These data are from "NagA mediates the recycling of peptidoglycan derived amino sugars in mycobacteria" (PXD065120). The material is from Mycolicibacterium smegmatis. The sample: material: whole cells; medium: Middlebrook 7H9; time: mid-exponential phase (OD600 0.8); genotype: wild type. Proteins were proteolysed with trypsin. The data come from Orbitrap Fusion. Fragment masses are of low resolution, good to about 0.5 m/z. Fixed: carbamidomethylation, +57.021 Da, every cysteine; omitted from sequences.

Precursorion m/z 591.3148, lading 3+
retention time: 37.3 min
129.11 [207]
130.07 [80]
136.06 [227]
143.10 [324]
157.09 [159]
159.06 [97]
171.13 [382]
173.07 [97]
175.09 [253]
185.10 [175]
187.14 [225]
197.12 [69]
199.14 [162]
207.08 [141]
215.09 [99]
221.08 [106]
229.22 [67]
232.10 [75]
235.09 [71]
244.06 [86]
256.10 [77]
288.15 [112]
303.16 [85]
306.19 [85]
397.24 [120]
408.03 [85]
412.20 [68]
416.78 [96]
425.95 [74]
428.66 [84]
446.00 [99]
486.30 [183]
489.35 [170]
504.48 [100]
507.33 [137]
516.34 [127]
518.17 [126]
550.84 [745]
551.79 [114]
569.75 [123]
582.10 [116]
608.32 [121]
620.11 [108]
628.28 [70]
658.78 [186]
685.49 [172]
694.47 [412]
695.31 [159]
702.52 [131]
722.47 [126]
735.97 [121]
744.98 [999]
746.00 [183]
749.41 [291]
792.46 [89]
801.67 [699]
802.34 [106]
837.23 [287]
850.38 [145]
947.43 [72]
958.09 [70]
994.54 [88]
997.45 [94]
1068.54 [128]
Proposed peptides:
- VALTATDERIQQAAER (confident)
Calculated mass: 1770.9224 Da | Error: +0.1 ppm | Explained intensity: 47% | Cleavages seen: 10 of 15 | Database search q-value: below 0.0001 | Protein: Aminotransferase (MSMEG_5121, A0R2I0) | Protein's organism: Mycolicibacterium smegmatis | Stretches of unproven order: R9-I10, Q11-E15
Annotated peaks:
129.11 [207] [unassigned]
130.07 [80] [unassigned]
136.06 [227] [unassigned]
143.10 [324] [a2]
157.09 [159] [y1-H2O]
159.06 [97] [unassigned]
171.13 [382] [b2]
173.07 [97] [unassigned]
175.09 [253] [y1]
185.10 [175] [unassigned]
187.14 [225] [unassigned]
197.12 [69] [unassigned]
199.14 [162] [unassigned]
207.08 [141] [unassigned]
215.09 [99] [unassigned]
221.08 [106] [unassigned]
229.22 [67] [unassigned]
232.10 [75] [unassigned]
235.09 [71] [unassigned]
244.06 [86] [unassigned]
256.10 [77] [a3]
288.15 [112] [unassigned]
303.16 [85] [unassigned]
306.19 [85] [unassigned]
397.24 [120] [unassigned]
408.03 [85] [unassigned]
412.20 [68] [unassigned]
416.78 [96] [unassigned]
425.95 [74] [unassigned]
428.66 [84] [unassigned]
446.00 [99] [unassigned]
486.30 [183] [y8++]
489.35 [170] [unassigned]
504.48 [100] [unassigned]
507.33 [137] [unassigned]
516.34 [127] [unassigned]
518.17 [126] [unassigned]
550.84 [745] [y9++]
551.79 [114] [unassigned]
569.75 [123] [unassigned]
582.10 [116] [unassigned]
608.32 [121] [y10++]
620.11 [108] [unassigned]
628.28 [70] [unassigned]
658.78 [186] [y11++]
685.49 [172] [y6-NH3 or y12-H2O++]
694.47 [412] [y12++]
695.31 [159] [unassigned]
702.52 [131] [y6]
722.47 [126] [unassigned]
735.97 [121] [unassigned]
744.98 [999] [y13++]
746.00 [183] [unassigned]
749.41 [291] [unassigned]
792.46 [89] [unassigned]
801.67 [699] [y14++]
802.34 [106] [unassigned]
837.23 [287] [y15++]
850.38 [145] [unassigned]
947.43 [72] [unassigned]
958.09 [70] [unassigned]
994.54 [88] [unassigned]
997.45 [94] [unassigned]
1068.54 [128] [unassigned]